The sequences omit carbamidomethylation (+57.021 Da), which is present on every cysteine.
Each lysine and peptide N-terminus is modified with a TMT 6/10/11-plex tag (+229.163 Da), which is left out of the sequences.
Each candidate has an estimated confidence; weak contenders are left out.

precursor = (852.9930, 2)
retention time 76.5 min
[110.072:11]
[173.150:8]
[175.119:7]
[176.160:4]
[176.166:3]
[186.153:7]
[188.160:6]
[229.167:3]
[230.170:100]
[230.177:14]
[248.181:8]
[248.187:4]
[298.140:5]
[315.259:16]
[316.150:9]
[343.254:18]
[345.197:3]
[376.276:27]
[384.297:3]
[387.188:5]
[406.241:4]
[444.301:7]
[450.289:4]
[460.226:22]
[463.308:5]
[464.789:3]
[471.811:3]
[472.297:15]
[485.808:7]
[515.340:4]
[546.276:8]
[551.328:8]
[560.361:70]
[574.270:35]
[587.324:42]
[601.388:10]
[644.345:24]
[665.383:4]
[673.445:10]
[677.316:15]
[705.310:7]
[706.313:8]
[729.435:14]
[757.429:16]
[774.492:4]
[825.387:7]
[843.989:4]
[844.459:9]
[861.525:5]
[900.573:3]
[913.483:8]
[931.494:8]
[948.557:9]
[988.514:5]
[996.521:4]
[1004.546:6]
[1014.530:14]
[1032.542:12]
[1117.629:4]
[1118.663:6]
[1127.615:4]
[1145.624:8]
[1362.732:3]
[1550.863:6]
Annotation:
- y1, 376.276
- y2, 463.308
- y3, 560.361
- y4, 673.445
- y5, 774.492
- y6, 861.525
- y7, 948.557
- y9, 1118.663
- y11, 1362.732
- b1, 343.254
- b2, 472.297
- b3, 587.324
- b4, 644.345
- b5, 757.429
- b6, 844.459
- b7, 931.494
- b8, 1032.542
- b9, 1145.624
- b7-H2O, 913.483
- b8-H2O, 1014.530
- b9-H2O, 1127.615
- a1, 315.259
- a2, 444.301
- a5, 729.435
- a8, 1004.546
- a9, 1117.629
- precursor-H2O 2+, 843.989
- whole tag, 230.170
Likeliest peptide: IEDGISSTLPSK
Probability correct: 99%
Modified residues: only the fixed ones
Calculated monoisotopic mass: 1703.9711 Da
Matched intensity: 63%
Cleavages seen: 11 of 11
Protein's organism: Homo sapiens
Measured neutral mass: 1703.971 Da

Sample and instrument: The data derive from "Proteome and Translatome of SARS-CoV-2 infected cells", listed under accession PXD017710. Derived from Homo sapiens. Sample details: run type: fraction series; material: cells; fraction: 4. The proteins were cleaved with trypsin. Recorded with HCD fragmentation (instrument: Q Exactive HF).